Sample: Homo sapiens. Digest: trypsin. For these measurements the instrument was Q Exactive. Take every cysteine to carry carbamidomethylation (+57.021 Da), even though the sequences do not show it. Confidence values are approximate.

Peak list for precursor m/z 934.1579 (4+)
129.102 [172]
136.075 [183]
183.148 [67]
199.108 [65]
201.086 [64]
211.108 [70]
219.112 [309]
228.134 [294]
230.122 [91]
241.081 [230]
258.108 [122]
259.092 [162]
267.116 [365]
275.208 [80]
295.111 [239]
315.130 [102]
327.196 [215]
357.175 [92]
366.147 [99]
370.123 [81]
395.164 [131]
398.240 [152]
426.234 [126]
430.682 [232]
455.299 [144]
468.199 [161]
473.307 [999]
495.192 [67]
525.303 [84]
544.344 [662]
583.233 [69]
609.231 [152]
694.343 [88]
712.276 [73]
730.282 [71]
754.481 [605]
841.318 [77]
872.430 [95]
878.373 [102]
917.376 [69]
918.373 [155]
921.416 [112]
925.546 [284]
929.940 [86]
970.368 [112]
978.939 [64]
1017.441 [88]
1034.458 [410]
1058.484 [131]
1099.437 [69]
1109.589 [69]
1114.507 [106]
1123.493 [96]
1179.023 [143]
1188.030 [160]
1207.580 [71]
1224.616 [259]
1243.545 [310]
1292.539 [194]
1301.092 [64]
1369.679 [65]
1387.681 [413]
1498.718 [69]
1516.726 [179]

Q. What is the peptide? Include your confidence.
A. YMAENPTAGVVQEEEEDNLEYDS(+79.97)DGNPIAPTKK
Confidence: 99%
Alternatives: nothing close

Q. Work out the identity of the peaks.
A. {"y1-H2O": 129.102, "Imm-Y": 136.075, "int PT": 199.108, "int AE": 201.086, "int VQ": 228.134, "int EE-H2O": 241.081, "int QE": 258.108, "int EE": 259.092, "a2": 267.116, "y2": 275.208, "b2": 295.111, "int AEN": 315.130, "int VQE": 357.175, "b3": 366.147, "int APTK": 398.240, "int PTAGV": 426.234, "y4-H2O": 455.299, "y4": 473.307, "b4": 495.192, "int PTAGVV": 525.303, "y5": 544.344, "b5": 609.231, "y13-H3PO4++": 694.343, "y7": 754.481, "y16-H3PO4++": 872.430, "b8": 878.373, "b9-H2O": 917.376, "b9-NH3": 918.373, "y16++": 921.416, "y9": 925.546, "y17-H3PO4++": 929.940, "y17++": 978.939, "b10-NH3": 1017.441, "b10": 1034.458, "y11-H3PO4": 1109.589, "y30+++": 1123.493, "y21-H3PO4++": 1188.030, "y11": 1207.580, "y12-H3PO4": 1224.616, "y22-NH3++": 1292.539, "y13-H3PO4": 1387.681, "y14-H3PO4": 1516.726}

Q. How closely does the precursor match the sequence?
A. A theoretical m/z of 934.1579 puts the error at 0.0 ppm.